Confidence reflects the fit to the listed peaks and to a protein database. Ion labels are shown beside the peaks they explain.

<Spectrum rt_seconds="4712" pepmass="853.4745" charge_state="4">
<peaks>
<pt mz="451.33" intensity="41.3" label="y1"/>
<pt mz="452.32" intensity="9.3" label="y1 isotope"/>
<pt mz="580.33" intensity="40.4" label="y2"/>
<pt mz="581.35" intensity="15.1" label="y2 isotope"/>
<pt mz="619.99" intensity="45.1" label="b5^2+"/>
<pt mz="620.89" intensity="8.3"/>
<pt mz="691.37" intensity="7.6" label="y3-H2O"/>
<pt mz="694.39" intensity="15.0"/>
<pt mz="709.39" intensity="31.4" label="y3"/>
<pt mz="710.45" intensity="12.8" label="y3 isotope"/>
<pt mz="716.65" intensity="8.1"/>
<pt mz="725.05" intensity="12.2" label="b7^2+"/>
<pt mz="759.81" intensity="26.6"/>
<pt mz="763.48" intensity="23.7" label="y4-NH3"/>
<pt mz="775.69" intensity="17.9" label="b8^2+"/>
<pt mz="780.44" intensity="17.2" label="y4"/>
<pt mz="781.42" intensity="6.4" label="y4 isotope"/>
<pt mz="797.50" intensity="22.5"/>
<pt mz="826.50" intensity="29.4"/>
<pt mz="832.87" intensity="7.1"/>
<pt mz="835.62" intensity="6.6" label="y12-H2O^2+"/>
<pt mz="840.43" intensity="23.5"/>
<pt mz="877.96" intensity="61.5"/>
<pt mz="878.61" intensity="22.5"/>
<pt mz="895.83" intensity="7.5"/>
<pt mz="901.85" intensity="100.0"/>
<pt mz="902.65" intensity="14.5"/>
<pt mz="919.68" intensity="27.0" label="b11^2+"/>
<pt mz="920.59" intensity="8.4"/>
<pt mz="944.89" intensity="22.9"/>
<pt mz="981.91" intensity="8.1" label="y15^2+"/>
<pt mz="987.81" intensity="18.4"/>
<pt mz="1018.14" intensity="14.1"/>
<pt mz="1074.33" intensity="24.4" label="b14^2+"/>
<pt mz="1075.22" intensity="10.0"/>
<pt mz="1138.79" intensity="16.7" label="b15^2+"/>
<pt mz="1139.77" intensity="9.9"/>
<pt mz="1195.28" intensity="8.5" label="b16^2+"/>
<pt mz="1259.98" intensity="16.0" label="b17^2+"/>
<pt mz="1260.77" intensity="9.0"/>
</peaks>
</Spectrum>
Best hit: (tmtpro)-EEDQK(tmtpro)PLTSSNPVLELELAEEK(tmtpro) (99%)
Chemical formula: C131[13C]21H251N29[15N]6O51 | Theoretical neutral mass: 3409.8650 Da | Explained intensity: 47% | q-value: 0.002 | Protein: Pre-mRNA-splicing factor 18 (PRPF18, Q99633)

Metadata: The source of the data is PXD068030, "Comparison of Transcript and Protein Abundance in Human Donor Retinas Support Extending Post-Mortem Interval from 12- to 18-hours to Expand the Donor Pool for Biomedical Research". Source species: Homo sapiens. The study tested whether extending the post-mortem interval from 12 to 18 hours changes transcript and protein abundance in human donor retinas. Paired eyes from 7 donors were used: the right eye retina was preserved at 12 hours and the left eye at 18 hours. Proteins were measured by TMTpro 16-plex quantitative proteomics, with all samples in one multiplex split into high-pH fractions. Retina punches were lysed in SDS/TEAB by bead beating and sonication, then S-Trap trypsin digested and TMTpro 16-plex labelled. The mixture was split into 20 online high-pH fractions, then run on low-pH 140-min RP LC on an Orbitrap Eclipse with SPS-MS3. Conditions of this sample: material: retina (macular punch inferior to fovea); mixed in multiplex: post-mortem interval 12 h and 18 h, 7 donors; fraction: high pH fraction 22% acetonitrile. Peptides were generated by digestion with trypsin. Recorded with CID fragmentation (instrument: Orbitrap Eclipse). Expect fragment mass errors of up to 0.5 m/z.